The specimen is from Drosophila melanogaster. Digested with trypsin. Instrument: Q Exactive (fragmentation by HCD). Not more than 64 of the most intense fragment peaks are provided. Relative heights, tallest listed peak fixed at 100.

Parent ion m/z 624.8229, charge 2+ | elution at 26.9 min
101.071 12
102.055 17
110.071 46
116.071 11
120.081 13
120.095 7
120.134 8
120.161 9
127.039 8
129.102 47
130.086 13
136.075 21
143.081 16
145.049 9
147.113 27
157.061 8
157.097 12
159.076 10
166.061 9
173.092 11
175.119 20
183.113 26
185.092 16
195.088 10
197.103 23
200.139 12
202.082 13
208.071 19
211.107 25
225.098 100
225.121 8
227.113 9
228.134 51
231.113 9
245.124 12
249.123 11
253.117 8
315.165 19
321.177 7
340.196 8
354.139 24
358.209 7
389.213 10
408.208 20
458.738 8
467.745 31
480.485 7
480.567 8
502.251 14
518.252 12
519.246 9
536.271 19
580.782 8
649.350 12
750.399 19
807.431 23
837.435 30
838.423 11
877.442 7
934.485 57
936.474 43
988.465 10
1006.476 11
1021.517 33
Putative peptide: LNSPSTLQSSSK
Est. probability: 99%
Modified residues: none
Molecular formula: C51H89N15O21
Error: -3.6 ppm
Intensity explained: 41%
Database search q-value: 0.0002
Protein match: Gag protein (gag, Q967T3)
Residues: 207-218
Residues whose order the peaks leave open: L1-N2
Interpreted peaks: 101.071 immonium Q, 129.102 y_1-H2O, 130.086 y_1-NH3, 147.113 y_1, 200.139 a_2, 211.107 b_2-NH3, 228.134 b_2, 315.165 b_3, 321.177 y_3, 408.208 y_4, 458.738 y_9-H2O(2+), 467.745 y_9(2+), 502.251 y_10-H2O(2+), 518.252 y_5-H2O, 519.246 y_5-NH3, 536.271 y_5, 649.350 y_6, 750.399 y_7, 837.435 y_8, 934.485 y_9, 1021.517 y_10